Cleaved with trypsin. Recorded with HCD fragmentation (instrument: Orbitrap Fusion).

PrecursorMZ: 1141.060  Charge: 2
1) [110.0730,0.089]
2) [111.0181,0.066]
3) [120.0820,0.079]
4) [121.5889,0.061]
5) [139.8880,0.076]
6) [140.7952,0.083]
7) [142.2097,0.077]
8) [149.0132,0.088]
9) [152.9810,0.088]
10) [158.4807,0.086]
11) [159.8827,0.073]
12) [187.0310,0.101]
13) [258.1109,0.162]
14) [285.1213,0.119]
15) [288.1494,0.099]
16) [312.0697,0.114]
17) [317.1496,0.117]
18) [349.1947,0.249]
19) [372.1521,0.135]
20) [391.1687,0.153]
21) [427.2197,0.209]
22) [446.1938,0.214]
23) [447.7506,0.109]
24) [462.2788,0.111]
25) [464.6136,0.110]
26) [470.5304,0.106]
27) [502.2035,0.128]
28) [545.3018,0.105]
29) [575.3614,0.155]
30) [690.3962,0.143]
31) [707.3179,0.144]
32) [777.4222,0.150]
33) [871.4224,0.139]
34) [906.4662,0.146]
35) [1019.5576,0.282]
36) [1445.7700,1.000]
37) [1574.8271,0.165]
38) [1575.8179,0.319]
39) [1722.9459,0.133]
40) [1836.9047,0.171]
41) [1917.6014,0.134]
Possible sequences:
#1 STQENFEPTEVIESDLLAMK (confidence 99%)
Explained intensity: 52%; Stretches of unproven order: S1-Q3, N5-F6, P8-V11, A18-K20
Explained peaks: 120.0820 is imm(F) | 258.1109 is internal-QE | 317.1496 is b3+ | 349.1947 is y3+ | 391.1687 is internal-ENF | 446.1938 is b4+ | 462.2788 is y4+ | 575.3614 is y5+ | 690.3962 is y6+ | 707.3179 is b6+ | 777.4222 is y7+ | 906.4662 is y8+ | 1019.5576 is y9+ | 1445.7700 is y13+ | 1574.8271 is y14+